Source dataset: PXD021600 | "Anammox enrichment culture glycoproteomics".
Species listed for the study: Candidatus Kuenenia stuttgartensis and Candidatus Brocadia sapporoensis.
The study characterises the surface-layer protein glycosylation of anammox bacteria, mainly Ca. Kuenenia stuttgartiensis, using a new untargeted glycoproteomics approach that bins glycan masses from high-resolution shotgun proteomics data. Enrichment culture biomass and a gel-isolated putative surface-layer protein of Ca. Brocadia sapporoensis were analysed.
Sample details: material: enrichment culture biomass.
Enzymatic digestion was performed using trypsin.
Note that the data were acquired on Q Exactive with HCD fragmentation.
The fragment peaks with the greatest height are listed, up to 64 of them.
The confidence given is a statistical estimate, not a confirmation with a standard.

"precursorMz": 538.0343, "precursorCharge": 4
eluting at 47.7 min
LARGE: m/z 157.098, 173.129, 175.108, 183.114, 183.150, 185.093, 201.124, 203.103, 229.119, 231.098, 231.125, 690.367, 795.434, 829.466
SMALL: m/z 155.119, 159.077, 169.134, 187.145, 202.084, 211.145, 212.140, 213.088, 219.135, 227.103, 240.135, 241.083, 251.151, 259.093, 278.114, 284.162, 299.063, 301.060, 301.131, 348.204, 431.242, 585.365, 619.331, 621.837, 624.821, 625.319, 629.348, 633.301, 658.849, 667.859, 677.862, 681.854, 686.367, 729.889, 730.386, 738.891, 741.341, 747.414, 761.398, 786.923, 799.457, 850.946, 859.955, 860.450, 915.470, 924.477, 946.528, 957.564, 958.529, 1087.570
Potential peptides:
- TTVEEPIHIRPDKHYNSI - very strong, 99%
PTMs: none; Molecular formula: C95H149N27O30; Share of listed intensity explained: 42%; Bonds covered: 9 of 17; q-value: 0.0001; Protein: Nitrite oxidoreductase subunit B (narH, Q1PZD5); Protein positions: 393-410; Neutral mass: 2148.108 Da
Matched peaks: y2 219.14 | y5 633.30 | y6 761.40 | y10 2+ 621.84 | y11 2+ 690.37 | y13 2+ 795.43 | y14 2+ 859.96 | y15 2+ 924.48 | b2 203.10 | y2-H2O 201.12 | y11-NH3 2+ 681.85 | y13-NH3 2+ 786.92 | y14-H2O 2+ 850.95 | y15-H2O 2+ 915.47 | b2-H2O 185.09 | b3-H2O 284.16 | a2 175.11 | PIH internal 348.20 | y14 2+ M+1 860.45